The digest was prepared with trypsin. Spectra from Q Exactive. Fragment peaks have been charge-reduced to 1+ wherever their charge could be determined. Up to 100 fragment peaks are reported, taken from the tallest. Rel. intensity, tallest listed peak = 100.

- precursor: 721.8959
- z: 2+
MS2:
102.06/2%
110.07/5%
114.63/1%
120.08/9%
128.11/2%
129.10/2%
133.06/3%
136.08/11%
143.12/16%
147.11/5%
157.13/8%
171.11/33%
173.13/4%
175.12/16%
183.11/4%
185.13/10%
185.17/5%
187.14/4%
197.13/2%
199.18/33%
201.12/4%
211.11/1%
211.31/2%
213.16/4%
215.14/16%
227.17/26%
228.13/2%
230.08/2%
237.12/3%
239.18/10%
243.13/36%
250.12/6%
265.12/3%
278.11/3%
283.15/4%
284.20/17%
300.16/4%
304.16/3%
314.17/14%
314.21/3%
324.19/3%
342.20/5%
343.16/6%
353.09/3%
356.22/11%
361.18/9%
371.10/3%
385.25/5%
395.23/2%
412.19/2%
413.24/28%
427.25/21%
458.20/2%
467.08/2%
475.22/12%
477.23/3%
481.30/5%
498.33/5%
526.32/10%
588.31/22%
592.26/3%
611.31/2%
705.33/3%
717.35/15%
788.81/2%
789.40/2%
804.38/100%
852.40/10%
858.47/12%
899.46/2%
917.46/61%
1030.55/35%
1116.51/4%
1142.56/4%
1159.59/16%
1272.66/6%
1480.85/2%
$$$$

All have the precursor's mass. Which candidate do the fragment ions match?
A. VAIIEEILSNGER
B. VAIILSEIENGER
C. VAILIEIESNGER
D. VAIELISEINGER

D. How many b and y ions match? 10 for A, 9 for B, 9 for C and 14 for D.

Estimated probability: 0.99
Peaks accounted for: 175.12 y1 | 304.16 y2 | 361.18 y3 | 475.22 y4 | 588.31 y5 | 717.35 y6 | 804.38 y7 | 917.46 y8 | 1030.55 y9 | 1159.59 y10 | 171.11 b2 | 284.20 b3 | 413.24 b4 | 526.32 b5 | 458.20 y4-NH3 | 899.46 y8-H2O | 1142.56 y10-NH3 | 395.23 b4-H2O | 143.12 a2 | 385.25 a4 | 498.33 a5 | 157.13 int AI-CO | 173.13 int IS-CO | 183.11 int IS-H2O | 185.13 int AI | 199.18 int LI-CO | 201.12 int IS | 215.14 int IE-CO | 227.17 int LI | 228.13 int IN | 243.13 int IE | 314.17 int AIE | 314.21 int LIS | 356.22 int IEL | 427.25 int AIEL | 102.06 Imm-E